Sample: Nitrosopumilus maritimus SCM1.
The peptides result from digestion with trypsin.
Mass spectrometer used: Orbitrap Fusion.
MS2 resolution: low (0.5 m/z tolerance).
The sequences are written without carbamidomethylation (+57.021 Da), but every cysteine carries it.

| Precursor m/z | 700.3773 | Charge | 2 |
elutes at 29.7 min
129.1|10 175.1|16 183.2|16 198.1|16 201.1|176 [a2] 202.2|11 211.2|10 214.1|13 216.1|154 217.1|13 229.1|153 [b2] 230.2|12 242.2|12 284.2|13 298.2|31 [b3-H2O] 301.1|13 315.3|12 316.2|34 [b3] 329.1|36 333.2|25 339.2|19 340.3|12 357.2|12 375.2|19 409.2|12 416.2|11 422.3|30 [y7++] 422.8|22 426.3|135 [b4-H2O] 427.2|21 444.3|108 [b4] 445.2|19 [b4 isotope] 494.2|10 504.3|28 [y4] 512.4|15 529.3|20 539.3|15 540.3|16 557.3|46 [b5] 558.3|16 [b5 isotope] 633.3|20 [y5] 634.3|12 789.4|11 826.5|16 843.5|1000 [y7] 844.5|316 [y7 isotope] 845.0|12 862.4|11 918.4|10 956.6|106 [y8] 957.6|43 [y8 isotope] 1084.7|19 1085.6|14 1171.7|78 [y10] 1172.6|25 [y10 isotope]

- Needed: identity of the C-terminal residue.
  Arginine, symbol R.

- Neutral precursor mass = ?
  Using (m/z − 1.00728) × 2, the mass is 1398.740 Da.

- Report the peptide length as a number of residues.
  Length: 12 residues.

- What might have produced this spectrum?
  * DISQIPIEESIR: high

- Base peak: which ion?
  The ion y7 accounts for m/z 843.5: the last 7 residues (PIEESIR), charge 1+.

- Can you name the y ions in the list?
  y4, y5, y7, y8 and y10.

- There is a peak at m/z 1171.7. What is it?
  m/z 1171.7 corresponds to y10, i.e. the last 10 residues (SQIPIEESIR), charge 1+.